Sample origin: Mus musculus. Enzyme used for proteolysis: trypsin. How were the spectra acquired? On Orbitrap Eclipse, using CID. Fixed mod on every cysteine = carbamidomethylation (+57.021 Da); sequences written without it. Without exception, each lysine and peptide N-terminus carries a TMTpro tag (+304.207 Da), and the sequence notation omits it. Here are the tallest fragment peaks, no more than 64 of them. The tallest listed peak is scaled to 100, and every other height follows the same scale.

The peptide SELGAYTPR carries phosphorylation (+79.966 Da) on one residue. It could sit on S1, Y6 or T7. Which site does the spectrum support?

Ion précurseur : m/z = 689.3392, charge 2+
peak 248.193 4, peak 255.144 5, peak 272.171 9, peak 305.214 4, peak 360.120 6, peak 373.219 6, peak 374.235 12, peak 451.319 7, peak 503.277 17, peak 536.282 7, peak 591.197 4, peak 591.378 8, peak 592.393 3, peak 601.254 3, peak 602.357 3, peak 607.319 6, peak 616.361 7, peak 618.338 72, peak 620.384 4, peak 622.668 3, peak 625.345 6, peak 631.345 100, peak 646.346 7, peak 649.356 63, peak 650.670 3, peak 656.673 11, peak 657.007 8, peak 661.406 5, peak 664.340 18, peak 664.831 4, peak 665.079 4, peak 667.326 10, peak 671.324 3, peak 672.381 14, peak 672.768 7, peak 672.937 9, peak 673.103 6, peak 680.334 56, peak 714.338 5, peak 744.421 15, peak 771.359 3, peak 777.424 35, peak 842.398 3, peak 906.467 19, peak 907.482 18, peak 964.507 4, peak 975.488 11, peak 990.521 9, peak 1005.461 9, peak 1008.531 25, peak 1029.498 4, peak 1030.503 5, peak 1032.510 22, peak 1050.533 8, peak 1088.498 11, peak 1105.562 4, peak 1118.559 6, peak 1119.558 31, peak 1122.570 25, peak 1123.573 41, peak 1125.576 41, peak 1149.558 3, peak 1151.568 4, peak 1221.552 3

Checked against y6 at 664.340, y7 at 777.424 and y8 at 906.467: S1 fits, no fit for Y6. Supporting ion data: y6 at 664.340, y7 at 777.424 and y8 at 906.467. Fit: S1, not T7. S1 carries the modification: S(ph)ELGAYTPR.

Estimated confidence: firm
Marked peaks: {"255.144": "y2-NH3", "272.171": "y2", "305.214": "whole tag", "373.219": "y3", "503.277": "b2-H3PO4", "536.282": "y4", "601.254": "b2", "607.319": "y5", "616.361": "b3-H3PO4", "664.340": "y6", "680.334": "precursor-H2O++", "714.338": "b3", "744.421": "b5-H3PO4", "771.359": "b4", "777.424": "y7", "842.398": "b5", "906.467": "y8", "907.482": "b6-H3PO4", "1005.461": "b6", "1008.531": "b7-H3PO4", "1088.498": "b7-H2O"}